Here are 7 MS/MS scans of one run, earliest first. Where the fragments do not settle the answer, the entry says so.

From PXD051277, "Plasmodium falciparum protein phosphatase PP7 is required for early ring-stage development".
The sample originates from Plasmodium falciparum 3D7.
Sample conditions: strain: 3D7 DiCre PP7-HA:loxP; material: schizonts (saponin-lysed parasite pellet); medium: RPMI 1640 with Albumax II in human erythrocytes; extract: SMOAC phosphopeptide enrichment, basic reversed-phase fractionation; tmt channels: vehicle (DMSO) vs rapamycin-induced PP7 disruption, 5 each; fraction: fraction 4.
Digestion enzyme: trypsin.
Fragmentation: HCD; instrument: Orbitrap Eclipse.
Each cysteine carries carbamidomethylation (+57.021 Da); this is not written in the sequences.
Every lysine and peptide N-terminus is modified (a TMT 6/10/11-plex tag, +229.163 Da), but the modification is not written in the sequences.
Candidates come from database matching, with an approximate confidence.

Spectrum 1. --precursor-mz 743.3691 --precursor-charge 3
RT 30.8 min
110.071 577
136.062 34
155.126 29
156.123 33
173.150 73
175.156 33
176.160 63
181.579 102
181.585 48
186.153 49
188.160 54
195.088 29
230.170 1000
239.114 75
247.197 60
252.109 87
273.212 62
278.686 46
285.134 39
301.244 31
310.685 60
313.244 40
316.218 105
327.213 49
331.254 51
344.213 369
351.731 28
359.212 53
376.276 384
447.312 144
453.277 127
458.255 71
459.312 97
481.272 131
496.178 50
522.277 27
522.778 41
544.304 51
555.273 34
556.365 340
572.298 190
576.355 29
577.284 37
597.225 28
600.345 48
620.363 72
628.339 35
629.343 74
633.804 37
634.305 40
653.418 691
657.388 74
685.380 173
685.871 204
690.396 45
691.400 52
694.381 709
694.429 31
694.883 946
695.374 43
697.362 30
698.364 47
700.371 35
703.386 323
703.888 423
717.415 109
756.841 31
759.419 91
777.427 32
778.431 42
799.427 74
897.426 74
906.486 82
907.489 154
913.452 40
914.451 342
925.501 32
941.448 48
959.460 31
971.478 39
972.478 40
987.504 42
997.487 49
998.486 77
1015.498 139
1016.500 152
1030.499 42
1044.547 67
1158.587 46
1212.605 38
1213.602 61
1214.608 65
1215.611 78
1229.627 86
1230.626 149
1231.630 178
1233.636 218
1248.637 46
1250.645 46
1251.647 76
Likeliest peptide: NNNLNDTHNEDPPM(ox)K as its M+1 isotope
Estimated confidence: very strong
Modified residues: oxidation on M14 | Molecular formula: C86[13C]8H149N25[15N]2O33S | Protein match: Rhoptry protein (PF3D7_1229300, Q8I5C6)
Fragment ions:
  230.17 whole tag
  653.42 y4-CH4SO+
  110.07 imm. H
  376.28 y1+
  344.21 b1+
  914.45 b6+
  556.37 y3-CH4SO+
  572.30 b3+
  685.38 b4+
  1016.50 b7+ iso1
  1015.50 b7+
  717.42 y4+
  316.22 a1+
  459.31 y2-CH4SO+
  998.49 b7-H2O+ iso1
  897.43 b6-NH3+
  799.43 b5+
  657.39 a4+
  620.36 y3+
  458.26 b2+
  310.69 y3++
  359.21 y4++
  544.30 a3+
  496.18 int. HNED
  327.21 y4-CH4SO++
  997.49 b7-H2O+
  278.69 y3-CH4SO++
  987.50 a7+
  634.31 b9++ iso1
  633.80 b9++
  555.27 b3-NH3+

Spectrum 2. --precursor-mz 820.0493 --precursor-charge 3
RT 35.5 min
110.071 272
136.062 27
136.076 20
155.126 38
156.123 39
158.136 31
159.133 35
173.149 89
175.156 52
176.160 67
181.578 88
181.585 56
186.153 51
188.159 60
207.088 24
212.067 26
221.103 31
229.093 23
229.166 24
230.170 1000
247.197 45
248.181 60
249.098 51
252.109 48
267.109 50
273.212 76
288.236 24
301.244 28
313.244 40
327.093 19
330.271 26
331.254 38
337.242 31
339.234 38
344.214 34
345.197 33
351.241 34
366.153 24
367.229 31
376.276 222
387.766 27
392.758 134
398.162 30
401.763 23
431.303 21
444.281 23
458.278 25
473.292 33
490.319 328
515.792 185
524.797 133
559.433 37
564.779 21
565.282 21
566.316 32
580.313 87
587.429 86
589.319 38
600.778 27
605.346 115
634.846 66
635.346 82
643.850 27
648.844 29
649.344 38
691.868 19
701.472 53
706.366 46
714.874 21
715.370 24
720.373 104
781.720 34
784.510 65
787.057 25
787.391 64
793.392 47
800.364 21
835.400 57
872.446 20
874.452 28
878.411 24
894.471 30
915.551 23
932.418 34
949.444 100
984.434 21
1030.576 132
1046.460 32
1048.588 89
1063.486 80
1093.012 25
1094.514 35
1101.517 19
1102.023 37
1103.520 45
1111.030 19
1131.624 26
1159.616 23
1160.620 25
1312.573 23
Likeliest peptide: KNT(ph)MDEHNNDDDNK as its M+1 isotope
Estimated confidence: very strong
Modified residues: phosphorylation on T3 | Molecular formula: C88[13C]12H161N25[15N]3O39PS | Protein match: Uncharacterized protein (PF3D7_0704000, C0H4K3)
Fragment ions:
  230.17 whole tag
  490.32 y2+
  110.07 imm. H
  376.28 y1+
  515.79 b5-H3PO4++
  392.76 b3-H3PO4++
  1030.58 b5-H3PO4+
  605.35 y3+
  720.37 y4+
  949.44 y6+
  580.31 b6-H3PO4++
  587.43 b1+
  1063.49 y7+
  784.51 b3-H3PO4+
  787.39 prec-H3PO4+++ iso1
  835.40 y5+
  701.47 b2+
  649.34 b7-H3PO4++ iso1
  559.43 a1+
  932.42 y6-NH3+
  351.24 b2++
  473.29 y2-NH3+
  1046.46 y7-NH3+
  648.84 b7-H3PO4++
  600.78 y8++
  1160.62 b6-H3PO4+ iso1
  458.28 b4-H3PO4++
  787.06 prec-H3PO4+++
  366.15 int. HNN
  1159.62 b6-H3PO4+
  1312.57 y9-NH3+
  915.55 b4-H3PO4+
  565.28 b5++ iso1
  564.78 b5++

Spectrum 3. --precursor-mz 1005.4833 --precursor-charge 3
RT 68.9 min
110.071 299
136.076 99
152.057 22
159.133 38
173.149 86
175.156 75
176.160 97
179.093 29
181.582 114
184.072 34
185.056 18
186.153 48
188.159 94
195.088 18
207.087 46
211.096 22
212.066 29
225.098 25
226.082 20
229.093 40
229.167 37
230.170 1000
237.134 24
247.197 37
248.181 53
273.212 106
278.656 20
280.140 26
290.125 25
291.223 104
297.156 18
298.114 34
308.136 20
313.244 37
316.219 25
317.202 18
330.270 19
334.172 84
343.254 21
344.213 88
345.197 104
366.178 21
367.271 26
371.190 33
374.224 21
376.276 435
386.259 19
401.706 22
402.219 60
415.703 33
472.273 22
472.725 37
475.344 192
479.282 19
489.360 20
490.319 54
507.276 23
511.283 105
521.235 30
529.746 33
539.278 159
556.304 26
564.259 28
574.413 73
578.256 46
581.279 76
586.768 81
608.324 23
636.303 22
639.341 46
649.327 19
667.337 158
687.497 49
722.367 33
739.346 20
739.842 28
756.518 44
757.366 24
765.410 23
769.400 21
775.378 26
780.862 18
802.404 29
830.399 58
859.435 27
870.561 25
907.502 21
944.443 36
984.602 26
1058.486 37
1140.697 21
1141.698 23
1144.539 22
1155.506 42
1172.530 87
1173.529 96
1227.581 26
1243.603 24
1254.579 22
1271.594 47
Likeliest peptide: DGHQYNNNVHS(ph)TVGVNNS(ph)LVVK as its M+1 isotope
Estimated confidence: strong
Alternative assignments: DGHQYNNNVHST(ph)VGVNNS(ph)LVVK as its M+1 isotope - very weak
The fragments leave the site open.
Modified residues: phosphorylation on S11 and phosphorylation on S18 | Molecular formula: C117[13C]8H201N35[15N]2O45P2 | Protein match: Major facilitator superfamily-related transporter, putative (PF3D7_1129900, Q8II64)
Fragment ions for the leading candidate:
  230.17 whole tag
  376.28 y1+
  110.07 imm. H
  475.34 y2+
  539.28 b3+
  667.34 b4+
  511.28 a3+
  345.20 b1+
  136.08 imm. Y
  1173.53 b8+ iso1
  1172.53 b8+
  334.17 b4++
  586.77 b8++
  574.41 y3+
  402.22 b2+
  830.40 b5+
  687.50 y4+
  1271.59 b9+
  578.26 b8-NH3++
  639.34 a4+
  756.52 y5-H3PO4+
  1155.51 b8-NH3+
  229.09 int. NN
  1058.49 b7+
  472.73 b6++
  944.44 b6+
  529.75 b7++
  415.70 b5++
  521.24 b7-NH3++
  802.40 a5+
  739.84 b11-H3PO4++ iso1
  984.60 y7-H3PO4+
  870.56 y6-H3PO4+
  1243.60 a9+
  237.13 int. VH
  1141.70 y9-H3PO4+ iso1
  636.30 b9++
  1144.54 a8+
  1254.58 b9-NH3+
  1140.70 y9-H3PO4+
  374.22 a2+
  739.35 b11-H3PO4++
  649.33 b4-H2O+
  317.20 a1+
  195.09 int. GH

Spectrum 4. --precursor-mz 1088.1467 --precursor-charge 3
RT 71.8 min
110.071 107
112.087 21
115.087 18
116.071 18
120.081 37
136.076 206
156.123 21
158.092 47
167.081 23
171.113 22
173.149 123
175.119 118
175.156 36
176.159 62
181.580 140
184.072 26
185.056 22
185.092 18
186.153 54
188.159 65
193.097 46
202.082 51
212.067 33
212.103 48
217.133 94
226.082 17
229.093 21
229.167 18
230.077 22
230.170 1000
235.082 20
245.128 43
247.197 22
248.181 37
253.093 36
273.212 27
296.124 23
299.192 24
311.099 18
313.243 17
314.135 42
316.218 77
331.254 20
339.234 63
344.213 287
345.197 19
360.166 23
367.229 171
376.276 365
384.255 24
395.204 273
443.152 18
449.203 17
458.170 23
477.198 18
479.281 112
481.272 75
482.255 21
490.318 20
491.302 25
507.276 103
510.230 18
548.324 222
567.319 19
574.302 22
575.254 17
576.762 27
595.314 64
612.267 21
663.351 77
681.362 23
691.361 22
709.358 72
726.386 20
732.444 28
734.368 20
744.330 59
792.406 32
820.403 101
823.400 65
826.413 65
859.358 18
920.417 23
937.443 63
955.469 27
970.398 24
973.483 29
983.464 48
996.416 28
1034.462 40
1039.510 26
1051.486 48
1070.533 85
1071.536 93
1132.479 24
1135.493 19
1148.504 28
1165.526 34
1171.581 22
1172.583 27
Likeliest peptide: HNNNNNNNSSGDNS(ph)NAITPFYDGDK as its M+1 isotope
Estimated confidence: very weak
Alternative assignments: HNNNNNNNS(ph)SGDNSNAITPFYDGDK as its M+1 isotope - very weak; HNNNNNNNSS(ph)GDNSNAITPFYDGDK as its M+1 isotope - very weak; HNNNNNNNSSGDNSNAIT(ph)PFYDGDK as its M+1 isotope - very weak
The fragments leave the site open.
Protein match: SCD domain-containing protein (PF3D7_1456500, Q8IKR4)
Fragment ions for the leading candidate:
  230.17 whole tag
  376.28 y1+
  548.32 y3+
  136.08 imm. Y
  367.23 b1+
  110.07 imm. H
  1071.54 y7+ iso1
  1070.53 y7+
  663.35 y4+
  481.27 b2+
  709.36 b4+
  826.41 y5+
  823.40 b5+
  595.31 b3+
  937.44 b6+
  339.23 a1+
  1051.49 b7+
  1034.46 b7-NH3+
  120.08 imm. F
  1165.53 b8+
  973.48 y6+
  1148.50 b8-NH3+
  955.47 y6-H2O+
  1172.58 y8+ iso1
  491.30 y2+
  681.36 a4+
  920.42 b6-NH3+
  1171.58 y8+
  567.32 a3+

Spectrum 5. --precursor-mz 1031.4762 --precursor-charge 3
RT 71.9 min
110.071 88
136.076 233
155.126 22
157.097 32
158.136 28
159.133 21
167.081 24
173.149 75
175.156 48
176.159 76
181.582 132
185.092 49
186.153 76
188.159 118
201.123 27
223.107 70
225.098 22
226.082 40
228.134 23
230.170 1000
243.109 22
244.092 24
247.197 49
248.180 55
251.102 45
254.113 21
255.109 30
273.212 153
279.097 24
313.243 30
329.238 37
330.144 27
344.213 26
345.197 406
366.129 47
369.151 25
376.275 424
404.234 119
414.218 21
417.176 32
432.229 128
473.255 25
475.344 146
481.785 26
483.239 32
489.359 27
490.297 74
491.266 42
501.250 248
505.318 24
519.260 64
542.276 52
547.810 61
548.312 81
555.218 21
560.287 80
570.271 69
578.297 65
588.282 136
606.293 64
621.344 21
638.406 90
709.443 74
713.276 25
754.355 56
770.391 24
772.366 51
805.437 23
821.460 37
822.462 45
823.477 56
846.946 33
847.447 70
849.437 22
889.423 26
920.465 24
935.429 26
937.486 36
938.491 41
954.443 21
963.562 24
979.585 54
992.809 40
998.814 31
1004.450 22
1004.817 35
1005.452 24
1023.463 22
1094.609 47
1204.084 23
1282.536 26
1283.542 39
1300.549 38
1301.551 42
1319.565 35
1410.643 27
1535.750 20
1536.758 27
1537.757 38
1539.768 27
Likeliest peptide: DSSSPS(ph)YSYDINQQDDRNAYVK as its M+2 isotope
Estimated confidence: moderate
Alternative assignments: DSSSPSYS(ph)YDINQQDDRNAYVK as its M+2 isotope - very weak; DSSS(ph)PSYSYDINQQDDRNAYVK as its M+2 isotope - very weak
The fragments leave the site open.
Protein match: Uncharacterized protein (PF3D7_1469800, Q8IKD9)
Fragment ions for the leading candidate:
  230.17 whole tag
  376.28 y1+
  345.20 b1+
  501.25 b3-H2O+
  136.08 imm. Y
  475.34 y2+
  588.28 b4-H2O+
  432.23 b2+
  404.23 a2+
  638.41 y3+
  548.31 y7++ iso1
  490.30 y6++
  709.44 y4+
  847.45 y12++ iso1
  578.30 a4+
  606.29 b4+
  519.26 b3+
  547.81 y7++
  979.59 y6+
  772.37 b6-H3PO4+
  366.13 int. SYD
  1094.61 y7+
  491.27 a3+
  1301.55 b10-H3PO4+ iso1
  1300.55 b10-H3PO4+
  846.95 y12++
  935.43 b7-H3PO4+
  481.79 y6-NH3++
  414.22 b2-H2O+

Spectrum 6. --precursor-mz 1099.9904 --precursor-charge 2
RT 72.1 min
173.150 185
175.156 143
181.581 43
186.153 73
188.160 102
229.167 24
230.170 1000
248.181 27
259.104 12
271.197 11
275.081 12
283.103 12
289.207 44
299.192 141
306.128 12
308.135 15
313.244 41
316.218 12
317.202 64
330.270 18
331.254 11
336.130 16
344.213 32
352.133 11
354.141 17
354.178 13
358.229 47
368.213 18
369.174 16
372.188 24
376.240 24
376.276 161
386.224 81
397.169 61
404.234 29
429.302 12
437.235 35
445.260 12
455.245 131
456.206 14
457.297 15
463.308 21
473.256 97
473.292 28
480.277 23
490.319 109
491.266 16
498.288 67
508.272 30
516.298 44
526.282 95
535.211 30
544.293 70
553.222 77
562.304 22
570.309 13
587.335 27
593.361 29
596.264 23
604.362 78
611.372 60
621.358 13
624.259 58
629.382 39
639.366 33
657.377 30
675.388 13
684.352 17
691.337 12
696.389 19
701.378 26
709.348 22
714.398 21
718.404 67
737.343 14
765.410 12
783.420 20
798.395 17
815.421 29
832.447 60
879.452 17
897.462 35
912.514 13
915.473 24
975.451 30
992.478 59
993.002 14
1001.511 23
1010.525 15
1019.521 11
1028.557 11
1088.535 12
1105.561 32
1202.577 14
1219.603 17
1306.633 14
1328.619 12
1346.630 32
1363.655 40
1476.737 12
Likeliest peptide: S(ph)SS(ph)AIGSNLCNNNNK as its M+1 isotope
Estimated confidence: very weak
Alternative assignments: S(ph)SSAIGS(ph)NLCNNNNK as its M+1 isotope - very weak; SSS(ph)AIGS(ph)NLCNNNNK as its M+1 isotope - very weak; SS(ph)S(ph)AIGSNLCNNNNK as its M+1 isotope - very weak
The fragments leave the site open.
Protein match: Phospholipid-transporting ATPase (PF3D7_1219600, Q8I5L4)
Fragment ions for the leading candidate:
  230.17 whole tag
  376.28 y1+
  490.32 y2+
  386.22 b2-H3PO4+
  604.36 y3+
  553.22 b3-H3PO4+
  718.40 y4+
  397.17 b1+
  832.45 y5+
  992.48 y6+
  624.26 b4-H3PO4+
  1363.66 y10+
  1105.56 y7+
  1346.63 y10-NH3+
  975.45 y6-NH3+
  815.42 y5-NH3+
  473.29 y2-NH3+
  587.34 y3-NH3+
  701.38 y4-NH3+
  372.19 int. IGSN
  1219.60 y8+
  369.17 a1+
  456.21 a2+
  737.34 b5-H3PO4+
  1202.58 y8-NH3+
  1306.63 y9+
  1088.54 y7-NH3+
  1476.74 y11+
  259.10 int. GSN

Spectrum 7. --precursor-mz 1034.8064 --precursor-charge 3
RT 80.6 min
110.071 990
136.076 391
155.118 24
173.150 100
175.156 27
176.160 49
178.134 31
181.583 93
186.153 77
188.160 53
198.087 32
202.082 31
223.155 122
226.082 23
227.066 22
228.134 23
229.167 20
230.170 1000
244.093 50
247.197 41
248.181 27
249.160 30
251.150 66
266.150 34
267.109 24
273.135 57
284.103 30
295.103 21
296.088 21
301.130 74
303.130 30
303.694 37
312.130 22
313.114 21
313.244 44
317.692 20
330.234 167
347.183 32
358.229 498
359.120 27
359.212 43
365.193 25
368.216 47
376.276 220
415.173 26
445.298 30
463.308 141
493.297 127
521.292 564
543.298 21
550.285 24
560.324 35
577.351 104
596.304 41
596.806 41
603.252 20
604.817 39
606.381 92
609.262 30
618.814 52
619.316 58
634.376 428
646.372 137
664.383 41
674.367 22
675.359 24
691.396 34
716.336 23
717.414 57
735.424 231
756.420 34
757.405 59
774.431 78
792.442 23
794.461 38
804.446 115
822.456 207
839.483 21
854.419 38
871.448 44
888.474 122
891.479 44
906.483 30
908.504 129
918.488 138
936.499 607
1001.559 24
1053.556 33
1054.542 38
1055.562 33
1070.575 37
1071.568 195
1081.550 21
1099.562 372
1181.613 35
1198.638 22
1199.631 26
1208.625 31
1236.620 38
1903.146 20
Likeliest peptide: QYITSNYHINEDQS(ph)INQS(ph)NSK as its M+1 isotope
Estimated confidence: very strong
Modified residues: phosphorylation on S14 and phosphorylation on S18 | Molecular formula: C120[13C]8H201N33[15N]2O50P2 | Protein match: Uncharacterized protein (PF3D7_1308400, C0H5A6)
Fragment ions:
  230.17 whole tag
  110.07 imm. H
  936.50 b6+
  521.29 b2+
  358.23 b1+
  634.38 b3+
  136.08 imm. Y
  1099.56 b7+
  735.42 b4+
  376.28 y1+
  822.46 b5+
  1071.57 a7+
  330.23 a1+
  463.31 y2+
  918.49 b6-H2O+
  646.37 y4-H3PO4+
  908.50 a6+
  493.30 a2+
  223.16 y2-H2O++
  888.47 y6-H3PO4+
  804.45 b5-H2O+
  577.35 y3+
  606.38 a3+
  774.43 y5-H3PO4+
  301.13 int. YH
  251.15 int. HI
  619.32 b8++ iso1
  717.41 b4-H2O+
  273.14 int. YH-CO
  618.81 b8++
  244.09 int. NE
  794.46 a5+
  854.42 b12++
  1236.62 b8+
  560.32 y3-NH3+
  202.08 int. SN
  1208.63 a8+
  445.30 y2-H2O+
  303.13 int. TSN
  359.12 int. NED
  415.17 int. NYH
  365.19 int. HIN
  1001.56 y7-H3PO4+
  675.36 b9++
  226.08 int. NE-H2O
  228.13 int. IN
  1081.55 b7-H2O+